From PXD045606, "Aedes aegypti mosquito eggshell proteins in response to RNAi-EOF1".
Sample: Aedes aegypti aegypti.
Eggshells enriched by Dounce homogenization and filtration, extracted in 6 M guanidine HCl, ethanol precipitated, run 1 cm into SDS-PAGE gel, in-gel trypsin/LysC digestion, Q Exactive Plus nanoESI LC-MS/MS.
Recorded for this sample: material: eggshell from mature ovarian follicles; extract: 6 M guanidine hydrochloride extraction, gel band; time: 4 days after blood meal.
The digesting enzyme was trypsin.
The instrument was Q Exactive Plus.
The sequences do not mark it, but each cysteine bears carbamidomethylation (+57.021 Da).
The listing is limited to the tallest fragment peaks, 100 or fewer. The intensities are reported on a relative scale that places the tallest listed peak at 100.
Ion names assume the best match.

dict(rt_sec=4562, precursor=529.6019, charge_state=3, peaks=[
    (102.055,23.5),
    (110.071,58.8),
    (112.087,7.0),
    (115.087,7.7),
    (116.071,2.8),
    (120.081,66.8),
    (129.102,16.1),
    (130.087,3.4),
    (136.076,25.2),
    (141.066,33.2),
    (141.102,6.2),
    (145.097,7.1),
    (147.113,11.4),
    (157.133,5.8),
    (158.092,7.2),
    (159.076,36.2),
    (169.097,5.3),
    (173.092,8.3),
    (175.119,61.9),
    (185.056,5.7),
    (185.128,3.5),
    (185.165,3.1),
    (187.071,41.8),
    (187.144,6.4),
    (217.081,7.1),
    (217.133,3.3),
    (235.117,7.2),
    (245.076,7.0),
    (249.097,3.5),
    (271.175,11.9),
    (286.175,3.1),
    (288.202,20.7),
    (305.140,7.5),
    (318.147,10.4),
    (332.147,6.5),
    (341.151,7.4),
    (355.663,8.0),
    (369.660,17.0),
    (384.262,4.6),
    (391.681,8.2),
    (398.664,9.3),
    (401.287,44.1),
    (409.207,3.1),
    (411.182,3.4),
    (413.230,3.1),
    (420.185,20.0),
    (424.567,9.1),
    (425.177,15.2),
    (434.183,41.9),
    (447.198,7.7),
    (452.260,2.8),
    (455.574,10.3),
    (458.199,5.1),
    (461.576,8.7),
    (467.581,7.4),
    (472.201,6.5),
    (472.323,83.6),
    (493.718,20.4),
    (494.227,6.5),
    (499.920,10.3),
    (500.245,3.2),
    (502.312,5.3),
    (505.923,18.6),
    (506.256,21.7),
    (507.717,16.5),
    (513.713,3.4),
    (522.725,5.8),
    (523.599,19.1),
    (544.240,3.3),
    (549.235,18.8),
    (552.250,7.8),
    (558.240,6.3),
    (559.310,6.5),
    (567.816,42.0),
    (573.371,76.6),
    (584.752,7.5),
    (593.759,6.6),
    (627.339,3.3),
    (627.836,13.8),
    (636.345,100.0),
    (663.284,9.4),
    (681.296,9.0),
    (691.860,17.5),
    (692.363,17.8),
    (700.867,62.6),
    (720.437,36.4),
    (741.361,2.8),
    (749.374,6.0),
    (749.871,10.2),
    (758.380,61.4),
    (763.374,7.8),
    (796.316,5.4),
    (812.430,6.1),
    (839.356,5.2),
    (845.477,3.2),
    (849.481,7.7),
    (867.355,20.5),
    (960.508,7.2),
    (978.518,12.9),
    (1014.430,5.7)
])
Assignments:
175.119 → y1 +R
288.202 → y2 +L
401.287 → y3 +L
472.323 → y4 +A
573.371 → y5 +T
720.437 → y6 +F
849.481 → y7 +E
978.518 → y8 +E
567.816 → y9^2 +R
636.345 → y10^2 +H
424.567 → y10^3
700.867 → y11^2 +E
467.581 → y11^3
758.380 → y12^2 +D
505.923 → y12^3
187.071 → b2 +AD
305.140 → b5^2 +EHR
369.660 → b6^2 +E
867.355 → b7 +E
434.183 → b7^2
1014.430 → b8 +F
507.717 → b8^2
558.240 → b9^2 +T
593.759 → b10^2 +A
158.092 → y1-NH3
271.175 → y2-NH3
384.262 → y3-NH3
960.508 → y8-H2O
627.339 → y10-H2O^2
627.836 → y10-NH3^2
691.860 → y11-H2O^2
749.374 → y12-H2O^2
749.871 → y12-NH3^2
425.177 → b7-H2O^2
549.235 → b9-H2O^2
584.752 → b10-H2O^2
159.076 → a2
523.599 → p-H2O^3
145.097 → int. TA-CO
157.133 → int. AL-CO
173.092 → int. TA
185.128 → int. AL
217.081 → int. DE-CO
245.076 → int. DE
286.175 → int. TAL
552.250 → int. EHRE
102.055 → imm. E
110.071 → imm. H
112.087 → imm. R-NH3
120.081 → imm. F
506.256 → y12^3+i
692.363 → y11-H2O^2+i
Top candidate: ADEHREEFTALLR
Estimated confidence: 99%
Mods: none
Calculated mass: 1585.7849 Da
Intensity explained: 77%
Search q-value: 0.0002
Observed mass: 1585.784 Da